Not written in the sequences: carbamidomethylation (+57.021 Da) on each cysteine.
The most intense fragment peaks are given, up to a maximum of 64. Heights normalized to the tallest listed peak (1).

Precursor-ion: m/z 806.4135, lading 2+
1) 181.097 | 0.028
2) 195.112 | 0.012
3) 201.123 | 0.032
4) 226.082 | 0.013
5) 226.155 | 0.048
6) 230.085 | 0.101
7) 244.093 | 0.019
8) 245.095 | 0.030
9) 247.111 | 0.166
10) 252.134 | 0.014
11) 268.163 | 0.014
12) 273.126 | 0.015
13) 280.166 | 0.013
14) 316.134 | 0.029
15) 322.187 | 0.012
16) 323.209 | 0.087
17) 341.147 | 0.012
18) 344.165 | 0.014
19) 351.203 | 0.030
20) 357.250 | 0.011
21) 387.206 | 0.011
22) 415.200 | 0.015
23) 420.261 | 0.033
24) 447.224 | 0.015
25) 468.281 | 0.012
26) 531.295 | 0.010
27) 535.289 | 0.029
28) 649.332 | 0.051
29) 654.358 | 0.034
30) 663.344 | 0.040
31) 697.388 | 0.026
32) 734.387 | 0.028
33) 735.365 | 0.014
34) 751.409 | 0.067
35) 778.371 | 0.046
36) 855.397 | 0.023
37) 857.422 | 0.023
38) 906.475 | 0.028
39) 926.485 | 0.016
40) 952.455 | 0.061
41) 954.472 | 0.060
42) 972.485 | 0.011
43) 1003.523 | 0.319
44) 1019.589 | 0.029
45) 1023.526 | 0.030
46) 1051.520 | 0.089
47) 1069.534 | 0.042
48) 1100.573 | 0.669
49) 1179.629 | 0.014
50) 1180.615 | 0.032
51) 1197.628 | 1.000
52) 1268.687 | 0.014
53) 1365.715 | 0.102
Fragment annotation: 535.289 (y(4)), 649.332 (y(5)), 778.371 (y(6)), 906.475 (y(7)), 1003.523 (y(8)), 1100.573 (y(9)), 1197.628 (y(10)), 1365.715 (y(12)), 247.111 (b(2)), 344.165 (b(3)), 415.200 (b(4)), 447.224 (y(3)-17), 1179.629 (y(10)-18), 1180.615 (y(10)-17), 280.166 (b(3)-64), 351.203 (b(4)-64), 387.206 (a(4)), 195.112 (PP internal), 226.082 (EN-18 internal), 226.155 (PK internal), 244.093 (EN internal), 245.095 (M[Oxidation]P internal), 316.134 (M[Oxidation]PA internal), 323.209 (PPK internal), 420.261 (PPPK internal), 663.344 (PPPKEN internal)
Best hit: VM[Oxidation]PAPPPKENAW[Dioxidation]VK
Probability: 0.85
Modified residues: oxidation on M2 and dioxidation on W12 | Precursor mass error: -0.1 ppm | Explained intensity: 78% | Organism: Homo sapiens | Residues whose order the peaks leave open: V1-M2, A11-K14

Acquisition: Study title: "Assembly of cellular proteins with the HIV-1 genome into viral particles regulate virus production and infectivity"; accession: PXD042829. Sample: Homo sapiens. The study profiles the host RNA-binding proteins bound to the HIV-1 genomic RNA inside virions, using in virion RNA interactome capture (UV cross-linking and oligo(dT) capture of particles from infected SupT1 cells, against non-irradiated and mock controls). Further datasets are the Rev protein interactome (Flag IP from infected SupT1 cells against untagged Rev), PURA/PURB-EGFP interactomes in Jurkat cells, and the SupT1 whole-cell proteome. Sample details: strain: SupT1; material: Flag immunoprecipitate from cell lysate. Digestion protease: trypsin. The mass spectrometer was Q Exactive. The peak lists were processed by MaxQuant, which moves fragments of known charge to their 1+ m/z.